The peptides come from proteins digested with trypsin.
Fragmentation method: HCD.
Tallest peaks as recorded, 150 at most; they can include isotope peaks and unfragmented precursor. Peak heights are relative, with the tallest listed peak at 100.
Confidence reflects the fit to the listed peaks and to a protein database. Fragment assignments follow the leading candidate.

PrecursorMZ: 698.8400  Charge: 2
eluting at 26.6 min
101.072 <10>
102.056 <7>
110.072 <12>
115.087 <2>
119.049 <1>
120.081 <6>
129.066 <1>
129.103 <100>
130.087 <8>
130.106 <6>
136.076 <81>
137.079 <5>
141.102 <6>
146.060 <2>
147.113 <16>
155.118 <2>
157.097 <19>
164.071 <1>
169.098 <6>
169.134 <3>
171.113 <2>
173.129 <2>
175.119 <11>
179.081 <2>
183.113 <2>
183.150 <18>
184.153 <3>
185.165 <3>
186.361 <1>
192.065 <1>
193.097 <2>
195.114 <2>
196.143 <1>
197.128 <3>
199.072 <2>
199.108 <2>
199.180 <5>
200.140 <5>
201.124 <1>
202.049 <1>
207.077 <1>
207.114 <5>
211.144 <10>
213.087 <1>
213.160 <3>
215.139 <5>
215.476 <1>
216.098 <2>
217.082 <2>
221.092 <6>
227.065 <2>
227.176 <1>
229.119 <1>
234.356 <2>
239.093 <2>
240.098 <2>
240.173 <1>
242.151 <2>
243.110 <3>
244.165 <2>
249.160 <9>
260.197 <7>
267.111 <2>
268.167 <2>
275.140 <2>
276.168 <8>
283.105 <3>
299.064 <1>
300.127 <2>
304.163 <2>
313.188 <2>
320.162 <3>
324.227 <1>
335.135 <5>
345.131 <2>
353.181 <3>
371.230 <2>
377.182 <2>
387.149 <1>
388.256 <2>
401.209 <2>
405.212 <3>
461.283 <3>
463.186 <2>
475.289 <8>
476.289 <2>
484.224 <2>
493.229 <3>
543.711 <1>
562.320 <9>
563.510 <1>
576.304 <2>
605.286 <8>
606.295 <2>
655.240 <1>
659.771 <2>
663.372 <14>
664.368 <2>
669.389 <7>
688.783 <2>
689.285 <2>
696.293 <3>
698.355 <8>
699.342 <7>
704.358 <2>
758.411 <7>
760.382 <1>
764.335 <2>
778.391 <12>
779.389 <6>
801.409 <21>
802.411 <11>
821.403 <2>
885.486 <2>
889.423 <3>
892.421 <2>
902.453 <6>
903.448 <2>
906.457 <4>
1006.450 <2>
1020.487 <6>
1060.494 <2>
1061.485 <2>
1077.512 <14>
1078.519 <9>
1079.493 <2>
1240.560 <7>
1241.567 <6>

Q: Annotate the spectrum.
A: 147.113 y1 +K, 260.197 y2 +L, 388.256 y3 +Q, 475.289 y4 +S, 562.320 y5 +S, 663.372 y6 +T, 778.391 y7 +D, 906.457 y8 +Q, 1020.487 y9 +N, 1077.512 y10 +G, 1240.560 y11 +Y, 157.097 b1 +(carb)-I, 320.162 b2 +Y, 377.182 b3 +G, 130.087 y1-17, 371.230 y3-17, 760.382 y7-18, 889.423 y8-17, 1060.494 y10-17, 129.103 a1, 193.097 internal-YG-28, 199.072 internal-DT-18, 216.098 internal-SQ, 217.082 internal-DT, 221.092 internal-YG, 242.151 internal-QL, 243.110 internal-NQ, 335.135 internal-YGN, 101.072 Q immonium, 136.076 Y immonium, 130.106 a1+i, 137.079 Y immonium+i, 476.289 y4+i, 779.389 y7+i, 1078.519 y10+i, 1241.567 y11+i

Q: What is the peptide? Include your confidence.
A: {"(carb)-IYGNQDTSSQLK": "99%"}